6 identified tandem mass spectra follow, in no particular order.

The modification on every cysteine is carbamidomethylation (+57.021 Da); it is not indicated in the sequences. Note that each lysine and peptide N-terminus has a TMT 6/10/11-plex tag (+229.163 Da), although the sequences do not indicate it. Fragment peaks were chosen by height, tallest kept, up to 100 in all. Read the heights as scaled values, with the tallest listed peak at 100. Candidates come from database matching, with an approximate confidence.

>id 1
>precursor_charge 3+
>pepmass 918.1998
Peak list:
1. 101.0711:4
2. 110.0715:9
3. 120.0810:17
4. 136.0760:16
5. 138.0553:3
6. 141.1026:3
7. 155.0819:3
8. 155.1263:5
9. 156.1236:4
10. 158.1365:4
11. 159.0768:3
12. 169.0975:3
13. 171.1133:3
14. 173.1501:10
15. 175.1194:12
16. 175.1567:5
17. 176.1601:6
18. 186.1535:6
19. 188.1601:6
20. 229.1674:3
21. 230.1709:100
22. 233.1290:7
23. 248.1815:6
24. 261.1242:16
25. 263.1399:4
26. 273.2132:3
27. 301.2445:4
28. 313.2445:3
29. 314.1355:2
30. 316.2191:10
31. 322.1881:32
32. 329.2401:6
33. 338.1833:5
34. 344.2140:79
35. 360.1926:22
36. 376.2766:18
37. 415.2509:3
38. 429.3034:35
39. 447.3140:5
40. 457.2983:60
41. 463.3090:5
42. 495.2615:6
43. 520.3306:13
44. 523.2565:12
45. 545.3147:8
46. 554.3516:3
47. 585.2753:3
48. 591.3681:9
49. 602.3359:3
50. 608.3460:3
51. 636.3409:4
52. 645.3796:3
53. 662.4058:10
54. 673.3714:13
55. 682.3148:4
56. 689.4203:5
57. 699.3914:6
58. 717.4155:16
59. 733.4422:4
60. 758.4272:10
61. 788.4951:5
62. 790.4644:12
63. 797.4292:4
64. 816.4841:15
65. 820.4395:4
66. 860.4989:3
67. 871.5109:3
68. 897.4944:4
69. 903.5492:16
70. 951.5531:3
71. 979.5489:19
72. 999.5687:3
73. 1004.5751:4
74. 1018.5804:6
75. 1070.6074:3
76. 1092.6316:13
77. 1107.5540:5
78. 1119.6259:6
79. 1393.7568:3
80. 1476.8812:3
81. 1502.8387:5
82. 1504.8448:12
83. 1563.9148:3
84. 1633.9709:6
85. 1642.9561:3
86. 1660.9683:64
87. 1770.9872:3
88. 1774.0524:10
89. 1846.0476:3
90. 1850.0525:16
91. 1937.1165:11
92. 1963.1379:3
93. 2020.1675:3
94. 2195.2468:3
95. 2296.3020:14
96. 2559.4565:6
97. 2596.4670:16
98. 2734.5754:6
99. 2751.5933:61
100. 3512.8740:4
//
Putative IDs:
1. NLPYVYIPSKTDLGAAAGSK, probability 99%
Taxon: Homo sapiens
Marked peaks: 136.0760 -> imm. Y, 171.1133 -> int(LG), 230.1709 -> intact tag, 233.1290 -> int(PY-CO), 261.1242 -> int(PY), 263.1399 -> int(YV), 316.2191 -> a1, 344.2140 -> b1, 360.1926 -> int(PYV), 376.2766 -> y1, 429.3034 -> a2, 457.2983 -> b2, 463.3090 -> y2, 520.3306 -> y3, 523.2565 -> int(PYVY), 554.3516 -> b3, 591.3681 -> y4, 636.3409 -> int(PYVYI), 645.3796 -> y5-NH3, 662.4058 -> y5, 689.4203 -> a4, 717.4155 -> b4, 733.4422 -> y6, 758.4272 -> int(PSKTD), 790.4644 -> y7, 816.4841 -> b5, 871.5109 -> int(PSKTDL), 903.5492 -> y8, 951.5531 -> a6, 979.5489 -> b6, 1018.5804 -> y9, 1092.6316 -> b7, 1119.6259 -> y10, 1476.8812 -> y11, 1563.9148 -> y12, 1633.9709 -> b10, 1642.9561 -> y13-H2O, 1660.9683 -> y13, 1774.0524 -> y14, 1850.0525 -> b12, 1937.1165 -> y15, 1963.1379 -> b13, 2020.1675 -> b14, 2296.3020 -> y18

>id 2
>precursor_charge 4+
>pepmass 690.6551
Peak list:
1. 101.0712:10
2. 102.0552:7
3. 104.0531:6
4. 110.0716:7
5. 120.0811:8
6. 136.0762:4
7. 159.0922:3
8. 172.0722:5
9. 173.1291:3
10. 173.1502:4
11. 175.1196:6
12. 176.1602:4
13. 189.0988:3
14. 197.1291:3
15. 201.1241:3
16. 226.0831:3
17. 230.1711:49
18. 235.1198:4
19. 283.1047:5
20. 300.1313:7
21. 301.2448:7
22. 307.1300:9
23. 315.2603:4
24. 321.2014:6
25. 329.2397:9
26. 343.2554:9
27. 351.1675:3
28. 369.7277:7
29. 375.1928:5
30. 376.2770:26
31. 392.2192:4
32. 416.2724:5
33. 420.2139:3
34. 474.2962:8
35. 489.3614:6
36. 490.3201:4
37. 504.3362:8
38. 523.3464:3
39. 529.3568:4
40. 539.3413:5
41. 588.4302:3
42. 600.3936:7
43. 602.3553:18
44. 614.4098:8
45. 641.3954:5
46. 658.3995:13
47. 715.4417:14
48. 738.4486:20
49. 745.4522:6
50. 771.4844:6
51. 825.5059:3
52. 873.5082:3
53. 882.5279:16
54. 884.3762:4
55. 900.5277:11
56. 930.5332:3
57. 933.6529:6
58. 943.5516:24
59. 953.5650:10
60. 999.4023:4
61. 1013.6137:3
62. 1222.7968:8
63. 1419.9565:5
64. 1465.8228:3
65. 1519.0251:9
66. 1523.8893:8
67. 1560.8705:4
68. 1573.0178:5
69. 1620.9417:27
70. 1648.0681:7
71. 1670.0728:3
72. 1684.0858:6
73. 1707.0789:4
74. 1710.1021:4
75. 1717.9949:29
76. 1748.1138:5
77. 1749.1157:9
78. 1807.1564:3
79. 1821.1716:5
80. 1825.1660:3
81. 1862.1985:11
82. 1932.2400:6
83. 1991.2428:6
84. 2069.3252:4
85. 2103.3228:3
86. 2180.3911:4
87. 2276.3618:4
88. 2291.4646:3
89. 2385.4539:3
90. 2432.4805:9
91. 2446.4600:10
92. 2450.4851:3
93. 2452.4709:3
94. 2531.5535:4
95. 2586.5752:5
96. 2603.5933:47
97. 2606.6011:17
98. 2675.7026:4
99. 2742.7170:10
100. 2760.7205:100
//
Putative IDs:
1. IMQLLDVPPGEDKGGYVIK, probability 99%
Taxon: Homo sapiens
Marked peaks: 101.0712 -> imm. Q, 102.0552 -> imm. E, 104.0531 -> imm. M, 136.0762 -> imm. Y, 230.1711 -> intact tag, 315.2603 -> a1, 343.2554 -> b1, 376.2770 -> y1, 474.2962 -> b2, 489.3614 -> y2, 588.4302 -> y3, 602.3553 -> b3, 715.4417 -> b4, 900.5277 -> y13-NH3²⁺, 943.5516 -> b6, 1222.7968 -> y7, 1523.8893 -> y10, 1620.9417 -> y11, 1717.9949 -> y12

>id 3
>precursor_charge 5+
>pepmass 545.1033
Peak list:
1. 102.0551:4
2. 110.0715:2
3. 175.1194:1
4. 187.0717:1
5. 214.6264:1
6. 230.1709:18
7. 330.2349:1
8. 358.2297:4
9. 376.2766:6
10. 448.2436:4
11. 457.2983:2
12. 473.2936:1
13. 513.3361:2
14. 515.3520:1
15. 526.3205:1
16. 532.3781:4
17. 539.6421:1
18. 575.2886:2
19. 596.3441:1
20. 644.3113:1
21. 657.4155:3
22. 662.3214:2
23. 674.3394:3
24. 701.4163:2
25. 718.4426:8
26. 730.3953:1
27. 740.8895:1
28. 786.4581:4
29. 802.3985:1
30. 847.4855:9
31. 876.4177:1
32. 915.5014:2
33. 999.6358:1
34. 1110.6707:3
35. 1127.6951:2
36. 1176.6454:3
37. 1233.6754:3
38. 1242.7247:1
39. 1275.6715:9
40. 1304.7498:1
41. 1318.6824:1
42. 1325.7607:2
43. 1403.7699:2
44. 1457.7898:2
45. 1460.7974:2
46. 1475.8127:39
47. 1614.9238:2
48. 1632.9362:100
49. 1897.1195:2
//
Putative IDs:
1. ESESVDKVM(ox)DQKEHK, probability 90%
Taxon: Homo sapiens
Marked peaks: 102.0551 -> imm. E, 110.0715 -> imm. H, 230.1709 -> intact tag, 376.2766 -> y1, 513.3361 -> y2, 575.2886 -> b3, 644.3113 -> b4-H2O, 662.3214 -> b4, 876.4177 -> b6, 999.6358 -> y4, 1110.6707 -> y5-NH3, 1127.6951 -> y5, 1233.6754 -> b7, 1242.7247 -> y6, 1325.7607 -> y7-CH4SO, 1897.1195 -> y10-CH4SO

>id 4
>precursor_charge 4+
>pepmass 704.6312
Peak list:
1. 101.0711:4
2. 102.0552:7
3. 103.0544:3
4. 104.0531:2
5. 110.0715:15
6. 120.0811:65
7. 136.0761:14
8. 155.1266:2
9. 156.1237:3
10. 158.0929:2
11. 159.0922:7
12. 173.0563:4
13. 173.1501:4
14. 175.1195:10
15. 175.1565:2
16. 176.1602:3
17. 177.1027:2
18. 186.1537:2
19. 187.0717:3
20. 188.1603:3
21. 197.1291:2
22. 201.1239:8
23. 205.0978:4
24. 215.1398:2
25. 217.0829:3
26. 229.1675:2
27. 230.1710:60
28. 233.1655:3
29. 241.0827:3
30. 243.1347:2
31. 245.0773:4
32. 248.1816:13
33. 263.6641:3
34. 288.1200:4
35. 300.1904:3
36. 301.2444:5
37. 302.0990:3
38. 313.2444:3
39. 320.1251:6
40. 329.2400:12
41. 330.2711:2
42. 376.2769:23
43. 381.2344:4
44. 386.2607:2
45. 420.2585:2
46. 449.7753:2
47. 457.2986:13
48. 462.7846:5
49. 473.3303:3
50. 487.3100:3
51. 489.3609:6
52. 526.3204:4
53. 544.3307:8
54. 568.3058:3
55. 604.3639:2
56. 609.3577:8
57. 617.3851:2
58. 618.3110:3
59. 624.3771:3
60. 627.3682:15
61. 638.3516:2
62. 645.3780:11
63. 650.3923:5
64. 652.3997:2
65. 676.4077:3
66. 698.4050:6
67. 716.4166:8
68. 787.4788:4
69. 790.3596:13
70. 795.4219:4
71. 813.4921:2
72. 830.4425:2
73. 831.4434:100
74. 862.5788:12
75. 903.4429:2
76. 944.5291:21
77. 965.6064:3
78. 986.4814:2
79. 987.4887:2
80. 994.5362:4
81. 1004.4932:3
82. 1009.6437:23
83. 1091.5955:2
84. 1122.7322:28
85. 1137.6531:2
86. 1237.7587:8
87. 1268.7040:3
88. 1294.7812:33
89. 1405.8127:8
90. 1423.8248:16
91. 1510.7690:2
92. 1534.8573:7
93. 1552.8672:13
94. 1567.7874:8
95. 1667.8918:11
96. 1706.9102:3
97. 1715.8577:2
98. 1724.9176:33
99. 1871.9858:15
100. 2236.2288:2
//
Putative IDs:
1. VQSTADIFGDEEGDLFKEK, probability 99%
Marked peaks: 101.0711 -> imm. Q, 102.0552 -> imm. E, 120.0811 -> imm. F, 173.0563 -> int(GD), 177.1027 -> int(FG-CO), 187.0717 -> int(AD), 205.0978 -> int(FG), 217.0829 -> int(DE-CO), 230.1710 -> intact tag, 245.0773 -> int(DE), 288.1200 -> int(TAD), 301.2444 -> a1, 302.0990 -> int(GDE), 320.1251 -> int(FGD), 329.2400 -> b1, 376.2769 -> y1, 457.2986 -> b2, 487.3100 -> y2-H2O, 526.3204 -> b3-H2O, 544.3307 -> b3, 617.3851 -> a4, 627.3682 -> b4-H2O, 645.3780 -> b4, 698.4050 -> b5-H2O, 716.4166 -> b5, 831.4434 -> b6, 862.5788 -> y3, 944.5291 -> b7, 1009.6437 -> y4, 1091.5955 -> b8, 1122.7322 -> y5, 1237.7587 -> y6, 1294.7812 -> y7, 1405.8127 -> y8-H2O, 1423.8248 -> y8, 1534.8573 -> y9-H2O, 1552.8672 -> y9, 1667.8918 -> y10, 1706.9102 -> y11-H2O, 1724.9176 -> y11, 1871.9858 -> y12

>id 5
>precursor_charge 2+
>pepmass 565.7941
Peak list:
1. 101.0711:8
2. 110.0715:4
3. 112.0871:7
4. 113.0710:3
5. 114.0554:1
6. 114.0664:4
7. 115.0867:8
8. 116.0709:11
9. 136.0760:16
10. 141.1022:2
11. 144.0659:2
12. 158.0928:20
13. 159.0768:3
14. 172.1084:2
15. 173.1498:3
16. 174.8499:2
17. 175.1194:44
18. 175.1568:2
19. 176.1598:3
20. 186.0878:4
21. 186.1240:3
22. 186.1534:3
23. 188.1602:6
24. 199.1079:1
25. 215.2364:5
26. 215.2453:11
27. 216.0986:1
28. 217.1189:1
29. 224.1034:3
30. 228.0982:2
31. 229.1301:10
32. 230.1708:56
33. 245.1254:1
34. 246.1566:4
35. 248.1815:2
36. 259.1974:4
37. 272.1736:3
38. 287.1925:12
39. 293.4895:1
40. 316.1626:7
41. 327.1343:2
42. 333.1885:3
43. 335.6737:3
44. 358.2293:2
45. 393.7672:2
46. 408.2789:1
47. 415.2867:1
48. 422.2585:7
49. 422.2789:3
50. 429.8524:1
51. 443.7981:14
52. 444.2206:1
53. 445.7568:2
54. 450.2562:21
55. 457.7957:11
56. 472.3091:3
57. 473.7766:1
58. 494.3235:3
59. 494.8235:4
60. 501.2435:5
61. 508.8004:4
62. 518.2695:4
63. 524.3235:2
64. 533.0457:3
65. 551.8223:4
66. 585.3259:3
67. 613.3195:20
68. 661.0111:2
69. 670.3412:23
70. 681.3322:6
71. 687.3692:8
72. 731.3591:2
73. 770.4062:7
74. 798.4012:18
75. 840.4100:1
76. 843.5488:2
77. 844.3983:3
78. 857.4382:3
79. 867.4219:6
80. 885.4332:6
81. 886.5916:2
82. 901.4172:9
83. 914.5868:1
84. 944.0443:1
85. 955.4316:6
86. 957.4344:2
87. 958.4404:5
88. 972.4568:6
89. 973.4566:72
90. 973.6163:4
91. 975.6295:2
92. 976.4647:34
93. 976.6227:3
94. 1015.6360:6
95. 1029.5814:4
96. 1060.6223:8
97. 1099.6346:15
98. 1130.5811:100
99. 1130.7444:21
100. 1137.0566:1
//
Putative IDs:
1. GYYGQSAR, probability 99%
Taxon: Homo sapiens
Marked peaks: 101.0711 -> imm. Q, 112.0871 -> imm. R-NH3, 136.0760 -> imm. Y, 158.0928 -> y1-NH3, 175.1194 -> y1, 229.1301 -> y2-NH3, 230.1708 -> intact tag, 246.1566 -> y2, 259.1974 -> a1, 287.1925 -> b1, 316.1626 -> y3-NH3, 333.1885 -> y3, 422.2585 -> a2, 444.2206 -> y4-NH3, 450.2562 -> b2, 501.2435 -> y5-NH3, 518.2695 -> y5, 585.3259 -> a3, 613.3195 -> b3, 670.3412 -> b4, 681.3322 -> y6, 770.4062 -> a5, 798.4012 -> b5, 844.3983 -> y7, 857.4382 -> a6, 867.4219 -> b6-H2O, 885.4332 -> b6, 1130.5811 -> parent

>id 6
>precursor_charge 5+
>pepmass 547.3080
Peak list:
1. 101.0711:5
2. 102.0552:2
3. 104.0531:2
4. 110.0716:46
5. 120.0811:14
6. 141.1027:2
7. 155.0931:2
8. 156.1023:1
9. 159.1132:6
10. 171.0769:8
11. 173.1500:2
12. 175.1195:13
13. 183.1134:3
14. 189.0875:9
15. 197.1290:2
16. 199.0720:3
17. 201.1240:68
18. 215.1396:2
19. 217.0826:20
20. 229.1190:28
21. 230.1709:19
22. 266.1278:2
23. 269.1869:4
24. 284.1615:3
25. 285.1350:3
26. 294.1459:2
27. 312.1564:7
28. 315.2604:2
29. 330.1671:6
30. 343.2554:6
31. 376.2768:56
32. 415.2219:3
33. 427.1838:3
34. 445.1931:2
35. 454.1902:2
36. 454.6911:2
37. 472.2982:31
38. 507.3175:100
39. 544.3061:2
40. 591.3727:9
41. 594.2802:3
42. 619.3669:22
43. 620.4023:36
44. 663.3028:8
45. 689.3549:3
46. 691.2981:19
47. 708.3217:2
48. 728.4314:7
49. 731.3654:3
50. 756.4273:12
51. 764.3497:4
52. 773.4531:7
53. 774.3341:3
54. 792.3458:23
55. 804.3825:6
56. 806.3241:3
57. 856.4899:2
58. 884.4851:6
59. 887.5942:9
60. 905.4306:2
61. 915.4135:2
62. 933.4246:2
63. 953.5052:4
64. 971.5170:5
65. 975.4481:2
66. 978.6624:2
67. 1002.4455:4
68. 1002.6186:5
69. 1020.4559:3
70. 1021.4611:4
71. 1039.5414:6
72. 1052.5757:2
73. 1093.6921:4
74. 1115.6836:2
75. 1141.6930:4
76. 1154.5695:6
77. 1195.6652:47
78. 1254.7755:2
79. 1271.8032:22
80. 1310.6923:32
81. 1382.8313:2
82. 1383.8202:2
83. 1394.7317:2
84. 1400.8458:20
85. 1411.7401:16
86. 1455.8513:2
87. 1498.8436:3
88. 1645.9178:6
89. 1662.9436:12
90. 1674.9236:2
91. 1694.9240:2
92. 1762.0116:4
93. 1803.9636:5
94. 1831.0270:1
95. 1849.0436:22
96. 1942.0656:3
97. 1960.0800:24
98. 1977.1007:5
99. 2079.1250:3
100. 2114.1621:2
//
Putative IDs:
1. LEFHQSVFDELRDKLLER, probability 99%
Taxon: Homo sapiens
Marked peaks: 101.0711 -> imm. Q, 102.0552 -> imm. E, 110.0716 -> imm. H, 120.0811 -> imm. F, 175.1195 -> y1, 230.1709 -> intact tag, 315.2604 -> a1, 343.2554 -> b1, 472.2982 -> b2, 591.3727 -> a3, 619.3669 -> b3, 728.4314 -> a4, 731.3654 -> b10²⁺, 756.4273 -> b4, 856.4899 -> a5, 884.4851 -> b5, 887.5942 -> y5, 953.5052 -> b6-H2O, 971.5170 -> b6, 1002.6186 -> y6, 1052.5757 -> b7-H2O, 1141.6930 -> y7-NH3, 1254.7755 -> y8-NH3, 1271.8032 -> y8, 1382.8313 -> y9-H2O, 1383.8202 -> y9-NH3, 1400.8458 -> y9, 1498.8436 -> y10-NH3, 1645.9178 -> y11-NH3, 1662.9436 -> y11, 1762.0116 -> y12, 1831.0270 -> y13-H2O, 1849.0436 -> y13, 1960.0800 -> y14-NH3, 1977.1007 -> y14, 2114.1621 -> y15

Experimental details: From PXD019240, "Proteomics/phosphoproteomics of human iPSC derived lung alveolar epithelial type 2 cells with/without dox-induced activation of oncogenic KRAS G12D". This one is from Homo sapiens. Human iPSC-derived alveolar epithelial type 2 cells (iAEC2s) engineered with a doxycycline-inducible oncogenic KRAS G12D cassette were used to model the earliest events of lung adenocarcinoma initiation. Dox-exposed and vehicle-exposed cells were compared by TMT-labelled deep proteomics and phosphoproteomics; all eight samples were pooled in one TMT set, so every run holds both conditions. The proteins had been digested by trypsin. What were the spectra measured on? Q Exactive HF-X. The software merged each recognised isotope cluster into one peak at charge 1.